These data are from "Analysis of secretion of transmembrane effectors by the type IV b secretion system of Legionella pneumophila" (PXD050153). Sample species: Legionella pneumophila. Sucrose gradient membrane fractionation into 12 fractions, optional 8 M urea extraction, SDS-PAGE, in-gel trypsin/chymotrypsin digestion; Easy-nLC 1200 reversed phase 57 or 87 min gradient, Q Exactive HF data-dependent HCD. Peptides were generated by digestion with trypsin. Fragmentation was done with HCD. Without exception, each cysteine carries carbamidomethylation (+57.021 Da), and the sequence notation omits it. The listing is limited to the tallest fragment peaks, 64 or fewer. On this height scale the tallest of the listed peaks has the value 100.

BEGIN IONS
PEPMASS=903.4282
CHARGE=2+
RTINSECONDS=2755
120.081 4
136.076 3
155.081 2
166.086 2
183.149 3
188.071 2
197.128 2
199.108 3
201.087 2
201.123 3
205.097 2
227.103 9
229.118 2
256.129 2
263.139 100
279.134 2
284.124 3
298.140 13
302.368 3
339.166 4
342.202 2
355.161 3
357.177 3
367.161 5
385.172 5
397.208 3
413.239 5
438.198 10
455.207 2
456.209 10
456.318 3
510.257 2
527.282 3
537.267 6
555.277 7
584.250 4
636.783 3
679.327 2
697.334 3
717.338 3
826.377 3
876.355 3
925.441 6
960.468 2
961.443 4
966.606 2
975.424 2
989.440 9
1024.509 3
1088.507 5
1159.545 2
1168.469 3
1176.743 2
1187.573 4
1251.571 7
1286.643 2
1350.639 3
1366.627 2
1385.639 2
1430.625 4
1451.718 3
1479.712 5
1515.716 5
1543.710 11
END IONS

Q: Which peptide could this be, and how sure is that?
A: TGPEAVYELEHM(ox)GLPF
Assignment confidence: near certain
Runners-up: none in contention

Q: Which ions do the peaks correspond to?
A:
mz,ion
120.081,immonium F
136.076,immonium Y
155.081,int. GP
166.086,y1
199.108,int. PE-CO
201.087,int. EA
227.103,int. PE
256.129,b3
263.139,y2
284.124,int. GPE
298.140,int. PEA
355.161,int. GPEA
357.177,a4
367.161,b4-H2O
385.172,b4
397.208,int. PEAV
438.198,b5-H2O
455.207,int. HM(ox)GL
456.209,b5
527.282,a6
537.267,b6-H2O
555.277,b6
717.338,y6
960.468,b9
1024.509,y9-CH4SO
1088.507,y9
1187.573,y10-CH4SO
1251.571,y10
1286.643,y11-CH4SO
1350.639,y11
1366.627,b13-CH4SO
1430.625,b13
1479.712,b14-CH4SO
1515.716,a14
1543.710,b14

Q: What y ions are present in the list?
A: y1, y2, y6, y9, y10 and y11.

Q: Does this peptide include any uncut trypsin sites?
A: No.